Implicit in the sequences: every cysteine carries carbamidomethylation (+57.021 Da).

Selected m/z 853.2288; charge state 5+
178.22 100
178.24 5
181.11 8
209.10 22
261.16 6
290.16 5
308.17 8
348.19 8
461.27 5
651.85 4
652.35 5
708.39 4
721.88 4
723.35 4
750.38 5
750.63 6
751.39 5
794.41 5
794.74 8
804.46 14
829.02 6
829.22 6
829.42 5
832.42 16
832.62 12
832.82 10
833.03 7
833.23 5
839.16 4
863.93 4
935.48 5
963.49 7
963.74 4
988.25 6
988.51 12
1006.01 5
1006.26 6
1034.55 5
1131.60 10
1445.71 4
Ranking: no reliable match
Measured neutral mass: 4261.108 Da

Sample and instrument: The sample was prepared from Arabidopsis thaliana. Conditions of this sample: strain: Col-0; method: IP-MS, 140 min gradient, Orbitrap. Enzyme used for proteolysis: trypsin. Fragmentation mode: HCD.